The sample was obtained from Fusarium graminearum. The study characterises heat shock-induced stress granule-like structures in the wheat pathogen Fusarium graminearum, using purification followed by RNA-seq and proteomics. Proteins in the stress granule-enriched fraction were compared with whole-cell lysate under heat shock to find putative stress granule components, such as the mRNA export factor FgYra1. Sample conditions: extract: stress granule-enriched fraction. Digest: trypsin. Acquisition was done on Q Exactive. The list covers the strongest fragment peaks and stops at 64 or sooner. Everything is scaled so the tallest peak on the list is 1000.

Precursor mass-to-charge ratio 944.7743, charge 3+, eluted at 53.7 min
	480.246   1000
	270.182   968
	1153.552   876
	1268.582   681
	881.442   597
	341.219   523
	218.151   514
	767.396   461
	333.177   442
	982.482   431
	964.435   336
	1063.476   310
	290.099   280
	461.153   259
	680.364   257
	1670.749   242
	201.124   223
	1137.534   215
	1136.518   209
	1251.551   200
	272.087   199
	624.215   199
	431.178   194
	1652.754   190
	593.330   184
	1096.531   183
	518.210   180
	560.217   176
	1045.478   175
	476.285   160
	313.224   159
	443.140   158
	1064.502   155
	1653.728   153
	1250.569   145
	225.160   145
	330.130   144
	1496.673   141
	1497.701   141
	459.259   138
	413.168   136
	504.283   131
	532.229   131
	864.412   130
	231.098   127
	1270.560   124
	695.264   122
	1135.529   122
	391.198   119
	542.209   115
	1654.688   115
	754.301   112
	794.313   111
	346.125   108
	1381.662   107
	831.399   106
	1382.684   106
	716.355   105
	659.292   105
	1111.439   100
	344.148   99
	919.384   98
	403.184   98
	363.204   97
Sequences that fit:
- GVLAYTEDDVVSSDLN(+0.98)GNTNSSIFDAK	0.99
Share of listed intensity explained: 76% | Bond coverage: 17 of 26 | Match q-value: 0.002 | Protein: Glyceraldehyde-3-phosphate dehydrogenase (FUG_LOCUS356247, A0A2H3FL45) | Neutral mass: 2831.301 Da | Residues whose order the peaks leave open: G1-L3, T6-D9, S12-D14, A26-K27
Peak assignments: y2 = 218.151 | y3 = 333.177 | y4 = 480.246 | y5 = 593.330 | y6 = 680.364 | y7 = 767.396 | y8 = 881.442 | y9 = 982.482 | y10 = 1096.531 | y11 = 1153.552 | y12 = 1268.582 | y13 = 1381.662 | y16 = 1670.749 | b3 = 270.182 | b4 = 341.219 | b5 = 504.283 | b9 = 964.435 | y2-NH3 = 201.124 | y8-NH3 = 864.412 | y11-H2O = 1135.529 | y11-NH3 = 1136.518 | y12-H2O = 1250.569 | y12-NH3 = 1251.551 | y16-H2O = 1652.754 | y16-NH3 = 1653.728 | b7-H2O = 716.355 | b8-H2O = 831.399 | b10-H2O = 1045.478 | a4 = 313.224 | a5 = 476.285 | internal TE = 231.098 | internal SSD-H2O = 272.087 | internal SSD = 290.099 | internal DDV = 330.130 | internal DLN(+0.98) = 344.148 | internal TED = 346.125 | internal SSDL = 403.184 | internal SDLN(+0.98) = 431.178 | internal TEDD = 461.153